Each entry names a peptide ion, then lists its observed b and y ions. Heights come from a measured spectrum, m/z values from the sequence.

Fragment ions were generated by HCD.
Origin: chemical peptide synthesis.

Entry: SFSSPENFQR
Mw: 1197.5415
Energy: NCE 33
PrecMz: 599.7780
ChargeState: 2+
MZ,Height (%),Ion
175.119,14,y1
235.108,35,b2
303.178,4,y2
322.140,7,b3
395.696,32,y6^2
409.172,1,b4
439.212,4,y7^2
450.246,5,y3
564.289,18,y4
635.267,1,b6
693.331,17,y5
790.384,92,y6
877.416,32,y7
964.448,100,y8

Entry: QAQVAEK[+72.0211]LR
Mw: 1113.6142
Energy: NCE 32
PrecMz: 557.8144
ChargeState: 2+
MZ,Height (%),Ion
175.119,14,y1
200.103,22,b2
288.203,10,y2
309.184,1,y4^2
328.162,17,b3
344.703,3,y5^2
394.237,1,y6^2
427.230,3,b4
458.267,1,y7^2
488.319,20,y3
498.267,2,b5
617.362,39,y4
688.399,100,y5
787.467,46,y6
915.526,38,y7
986.563,7,y8

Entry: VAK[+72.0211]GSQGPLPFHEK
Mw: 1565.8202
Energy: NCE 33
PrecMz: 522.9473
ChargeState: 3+
MZ,Height (%),Ion
147.113,9,y1
171.113,9,b2
207.111,2,y3^2
258.145,12,b5^2
276.155,7,y2
322.174,1,b6^2
329.171,9,y5^2
350.685,6,b7^2
371.229,14,b3
399.211,2,b8^2
413.214,23,y3
428.250,5,b4
434.240,1,y7^2
462.751,2,y8^2
515.282,1,b5
560.283,10,y4
598.807,3,y11^2
643.341,1,b6
657.336,100,y5
698.865,7,y12^2
700.362,27,b7
734.383,4,y13^2
770.420,9,y6
867.472,16,y7
924.494,20,y8
1139.584,3,y10
1196.606,10,y11

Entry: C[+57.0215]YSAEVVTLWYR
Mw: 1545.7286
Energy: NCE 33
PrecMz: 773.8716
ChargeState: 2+
MZ,Height (%),Ion
175.119,12,y1
338.182,5,y2
524.262,12,y3
637.346,10,y4
738.393,37,y5
837.462,63,y6
936.530,100,y7

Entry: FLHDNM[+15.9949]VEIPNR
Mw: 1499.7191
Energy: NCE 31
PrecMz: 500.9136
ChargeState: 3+
MZ,Height (%),Ion
175.119,39,y1
193.611,18,y3^2
261.160,5,b2
289.162,6,y2
314.148,28,b5^2
386.215,100,y3
387.666,17,b6^2
398.219,9,b3
437.200,1,b7^2
494.748,1,y8^2
499.299,44,y4
501.721,1,b8^2
513.246,4,b4
558.263,1,b9^2
627.289,20,b5
628.341,56,y5
727.410,9,y6
774.324,37,b6
873.392,8,b7
1002.435,10,b8

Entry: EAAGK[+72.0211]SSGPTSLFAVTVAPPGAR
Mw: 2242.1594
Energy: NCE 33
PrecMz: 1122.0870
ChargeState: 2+
MZ,Height (%),Ion
175.119,10,y1
201.087,3,b2
246.156,2,y2
272.124,3,b3
329.146,2,b4
400.230,7,y4
497.283,100,y5
529.262,6,b5
568.320,42,y6
616.294,2,b6
667.389,13,y7
760.347,2,b8
768.436,43,y8
867.505,15,y9
938.542,20,y10
1085.610,29,y11
1158.564,3,b12
1198.694,12,y12
1285.726,9,y13
1305.632,2,b13
1386.774,4,y14
1483.827,24,y15
1540.848,26,y16
1627.880,23,y17
1714.912,25,y18

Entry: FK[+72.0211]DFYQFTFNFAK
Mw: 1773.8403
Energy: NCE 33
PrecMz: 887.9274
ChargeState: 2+
MZ,Height (%),Ion
147.113,16,y1
218.150,22,y2
348.192,58,b2
365.218,22,y3
463.219,100,b3
479.261,32,y4
575.266,1,b8^2
610.287,9,b4
626.330,30,y5
727.377,32,y6
773.350,4,b5
874.446,36,y7
901.409,4,b6
1002.504,21,y8
1149.525,3,b8
1165.568,33,y9
1296.594,2,b9
1312.636,16,y10
1410.636,7,b10
1427.663,36,y11

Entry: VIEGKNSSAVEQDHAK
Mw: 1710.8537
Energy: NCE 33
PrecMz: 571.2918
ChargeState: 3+
MZ,Height (%),Ion
147.113,29,y1
213.160,33,b2
218.150,21,y2
355.209,38,y3
413.706,18,y7^2
470.236,27,y4
598.294,25,y5
727.337,100,y6
826.405,38,y7
897.442,32,y8
984.474,20,y9
1071.506,31,y10